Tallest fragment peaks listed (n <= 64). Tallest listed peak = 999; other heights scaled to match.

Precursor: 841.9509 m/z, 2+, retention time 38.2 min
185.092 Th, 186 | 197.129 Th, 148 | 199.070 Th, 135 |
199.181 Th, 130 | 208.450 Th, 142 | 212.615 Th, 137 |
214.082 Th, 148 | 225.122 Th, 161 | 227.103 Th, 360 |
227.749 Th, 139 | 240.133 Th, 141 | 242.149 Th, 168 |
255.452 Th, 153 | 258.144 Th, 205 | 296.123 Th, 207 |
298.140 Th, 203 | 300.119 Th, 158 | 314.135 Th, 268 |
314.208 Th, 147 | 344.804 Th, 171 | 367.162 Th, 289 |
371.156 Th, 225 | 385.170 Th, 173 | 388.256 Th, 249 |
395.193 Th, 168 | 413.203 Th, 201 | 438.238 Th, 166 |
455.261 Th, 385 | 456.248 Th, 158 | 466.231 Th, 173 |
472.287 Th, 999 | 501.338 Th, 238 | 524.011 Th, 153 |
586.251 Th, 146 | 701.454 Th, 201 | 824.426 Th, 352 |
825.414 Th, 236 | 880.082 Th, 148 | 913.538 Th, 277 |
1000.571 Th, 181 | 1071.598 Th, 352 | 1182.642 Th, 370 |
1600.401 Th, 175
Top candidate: APESVQASPDSLILQK, 0.99
Elemental formula: C73H123N19O26 | Matched intensity: 43% | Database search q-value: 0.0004 | Protein's organism: Chlorobaculum tepidum | Neutral mass: 1681.887 Da
Fragment annotation:
185.092 Th, 186 (?) | 197.129 Th, 148 (?) | 199.070 Th, 135 (?) |
199.181 Th, 130 (?) | 208.450 Th, 142 (?) | 212.615 Th, 137 (?) |
214.082 Th, 148 (?) | 225.122 Th, 161 (?) | 227.103 Th, 360 (?) |
227.749 Th, 139 (?) | 240.133 Th, 141 (?) | 242.149 Th, 168 (?) |
255.452 Th, 153 (?) | 258.144 Th, 205 (y2-NH3) | 296.123 Th, 207 (int. PES-H2O) |
298.140 Th, 203 (b3) | 300.119 Th, 158 (int. SPD) | 314.135 Th, 268 (int. PES) |
314.208 Th, 147 (int. SLI) | 344.804 Th, 171 (?) | 367.162 Th, 289 (b4-H2O) |
371.156 Th, 225 (int. ASPD) | 385.170 Th, 173 (b4) | 388.256 Th, 249 (y3) |
395.193 Th, 168 (?) | 413.203 Th, 201 (int. PESV) | 438.238 Th, 166 (?) |
455.261 Th, 385 (?) | 456.248 Th, 158 (?) | 466.231 Th, 173 (b5-H2O) |
472.287 Th, 999 (?) | 501.338 Th, 238 (y4) | 524.011 Th, 153 (?) |
586.251 Th, 146 (?) | 701.454 Th, 201 (y6) | 824.426 Th, 352 (?) |
825.414 Th, 236 (?) | 880.082 Th, 148 (?) | 913.538 Th, 277 (y8) |
1000.571 Th, 181 (y9) | 1071.598 Th, 352 (y10) | 1182.642 Th, 370 (y11-NH3) |
1600.401 Th, 175 (?)

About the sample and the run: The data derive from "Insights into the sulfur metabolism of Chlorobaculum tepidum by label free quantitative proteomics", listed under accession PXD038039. Sample: Chlorobaculum tepidum TLS. Protease used: trypsin. The method of fragmentation was HCD.